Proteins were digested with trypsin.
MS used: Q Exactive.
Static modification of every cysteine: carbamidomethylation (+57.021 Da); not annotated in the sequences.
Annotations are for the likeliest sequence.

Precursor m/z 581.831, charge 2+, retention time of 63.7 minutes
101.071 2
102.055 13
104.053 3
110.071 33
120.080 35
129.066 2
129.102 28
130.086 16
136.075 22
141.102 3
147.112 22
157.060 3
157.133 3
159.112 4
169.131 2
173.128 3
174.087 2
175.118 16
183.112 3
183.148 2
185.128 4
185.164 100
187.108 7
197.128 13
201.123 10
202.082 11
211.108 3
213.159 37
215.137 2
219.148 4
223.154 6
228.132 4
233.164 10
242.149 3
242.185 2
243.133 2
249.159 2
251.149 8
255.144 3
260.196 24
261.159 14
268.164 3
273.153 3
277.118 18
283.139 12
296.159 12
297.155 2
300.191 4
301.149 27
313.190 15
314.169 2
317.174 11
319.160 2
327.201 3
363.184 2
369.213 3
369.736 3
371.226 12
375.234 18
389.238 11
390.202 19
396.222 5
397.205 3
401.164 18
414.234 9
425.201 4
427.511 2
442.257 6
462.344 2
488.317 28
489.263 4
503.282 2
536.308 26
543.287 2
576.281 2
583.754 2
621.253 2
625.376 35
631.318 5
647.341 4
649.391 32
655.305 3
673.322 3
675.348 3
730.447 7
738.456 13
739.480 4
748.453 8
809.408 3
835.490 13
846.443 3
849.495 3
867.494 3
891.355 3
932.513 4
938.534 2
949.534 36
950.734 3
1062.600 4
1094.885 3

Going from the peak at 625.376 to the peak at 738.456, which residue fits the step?
The match is leucine or isoleucine (L/I): gap 113.080, residue mass 113.084.

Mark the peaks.
y1 +R = 175.118, y3 +SI = 375.234, y4 +L = 488.317, y5 +H = 625.376, y5²⁺ = 313.190, y6 +L = 738.456, y6²⁺ = 369.736, y7 +E = 867.494, y8 +A = 938.534, b3 +(pyro)-QLA = 296.159, b4 +E = 425.201, b6 +LH = 675.348, y7-H2O = 849.495, a2 = 197.128, a3 = 268.164, a4 = 397.205, internal-LAE = 314.169, imm Q = 101.071, imm E = 102.055, imm H = 110.071

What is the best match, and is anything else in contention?
1. (pyro)-QLAELHLSIR (confidence 0.99)